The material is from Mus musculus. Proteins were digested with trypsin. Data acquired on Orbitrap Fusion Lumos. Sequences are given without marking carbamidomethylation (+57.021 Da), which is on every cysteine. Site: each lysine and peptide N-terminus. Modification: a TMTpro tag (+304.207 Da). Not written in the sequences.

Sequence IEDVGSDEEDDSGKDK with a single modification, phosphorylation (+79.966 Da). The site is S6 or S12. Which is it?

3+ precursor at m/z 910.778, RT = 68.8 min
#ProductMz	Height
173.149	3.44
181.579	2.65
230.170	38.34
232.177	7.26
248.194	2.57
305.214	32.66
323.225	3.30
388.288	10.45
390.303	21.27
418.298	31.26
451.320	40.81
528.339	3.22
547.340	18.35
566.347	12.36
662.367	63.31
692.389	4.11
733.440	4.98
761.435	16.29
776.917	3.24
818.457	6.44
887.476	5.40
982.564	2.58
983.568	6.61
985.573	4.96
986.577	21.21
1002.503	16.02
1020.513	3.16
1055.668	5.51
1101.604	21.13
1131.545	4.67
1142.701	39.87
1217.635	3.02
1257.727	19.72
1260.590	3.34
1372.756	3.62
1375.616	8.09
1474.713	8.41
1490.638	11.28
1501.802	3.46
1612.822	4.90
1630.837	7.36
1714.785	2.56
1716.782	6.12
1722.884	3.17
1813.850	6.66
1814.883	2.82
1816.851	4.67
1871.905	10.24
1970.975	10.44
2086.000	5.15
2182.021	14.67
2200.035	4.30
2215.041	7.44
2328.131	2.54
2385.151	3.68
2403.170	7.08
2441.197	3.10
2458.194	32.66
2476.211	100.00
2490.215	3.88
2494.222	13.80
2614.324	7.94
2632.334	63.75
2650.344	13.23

What is seen for y5 at 1142.701, y6 at 1257.727 and y9 at 1630.837 fits S6 and does not fit S12. S6 is the site: IEDVGS[Phospho]DEEDDSGKDK.

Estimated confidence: 0.99
Matched peaks: tag ion 305.214; a1 390.303; b1 418.298; y1 451.320; y4++ 528.339; b2 547.340; y2 566.347; b3 662.367; int DSGK 692.389; a4 733.440; b4 761.435; b5 818.457; b6-H3PO4 887.476; b7-H3PO4 1002.503; y4 1055.668; b8-H3PO4 1131.545; y5 1142.701; y6 1257.727; b9-H3PO4 1260.590; y7 1372.756; b10-H3PO4 1375.616; b11-H3PO4 1490.638; y8 1501.802; y9-H2O 1612.822; y9 1630.837; y11-H3PO4 1814.883; y12-H3PO4 1871.905; y13-H3PO4 1970.975; y14-H3PO4 2086.000; b15-H3PO4 2182.021; y15-H3PO4 2215.041